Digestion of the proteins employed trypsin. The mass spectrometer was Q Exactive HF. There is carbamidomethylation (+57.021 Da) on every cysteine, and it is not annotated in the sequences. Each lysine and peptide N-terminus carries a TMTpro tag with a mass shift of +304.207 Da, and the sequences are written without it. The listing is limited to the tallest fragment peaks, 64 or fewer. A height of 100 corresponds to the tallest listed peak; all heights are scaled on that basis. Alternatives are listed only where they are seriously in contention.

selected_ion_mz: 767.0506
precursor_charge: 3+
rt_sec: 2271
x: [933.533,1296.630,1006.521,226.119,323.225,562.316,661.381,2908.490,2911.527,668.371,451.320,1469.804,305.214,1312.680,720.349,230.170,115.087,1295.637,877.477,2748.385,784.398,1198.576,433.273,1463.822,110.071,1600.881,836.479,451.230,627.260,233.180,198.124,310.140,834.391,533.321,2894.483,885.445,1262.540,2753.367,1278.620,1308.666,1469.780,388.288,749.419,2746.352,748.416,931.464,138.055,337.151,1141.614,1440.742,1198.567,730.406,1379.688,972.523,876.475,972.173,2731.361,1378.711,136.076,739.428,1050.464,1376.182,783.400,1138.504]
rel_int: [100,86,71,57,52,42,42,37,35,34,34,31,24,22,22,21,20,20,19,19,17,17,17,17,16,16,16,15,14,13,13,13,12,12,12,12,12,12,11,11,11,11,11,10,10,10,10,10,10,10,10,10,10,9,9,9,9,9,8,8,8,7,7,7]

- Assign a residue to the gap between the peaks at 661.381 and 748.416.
  The residue matching the gap of 87.035 is serine (S), residue mass 87.032.

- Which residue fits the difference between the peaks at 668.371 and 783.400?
  That is a gap of 115.029, so it matches aspartate (D) (residue mass 115.027).

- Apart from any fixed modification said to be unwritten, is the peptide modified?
  No, there is none to report.

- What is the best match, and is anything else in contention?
  QEVSQEPPDTTDGCK
How sure: 0.99

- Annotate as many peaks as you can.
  {"451.320": "y1 +K", "668.371": "y3 +GC", "783.400": "y4 +D", "433.273": "b1 +Q", "562.316": "b2 +E", "661.381": "b3 +V", "748.416": "b4 +S", "876.475": "b5 +Q", "730.406": "b4-H2O", "1296.630": "b9-H2O", "310.140": "internal-PPD", "627.260": "internal-PPDTTD", "305.214": "cleaved tag"}

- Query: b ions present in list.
  b1, b2, b3, b4 and b5.

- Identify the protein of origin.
  Capping protein inhibiting regulator of actin dynamics (Cracd, A0ABK0LCY4), residues 883 to 897; number of other genes with the same peptide: 1.

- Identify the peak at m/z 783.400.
  Peak m/z 783.400 -> y4: the last 4 residues (DGCK), charge 1+.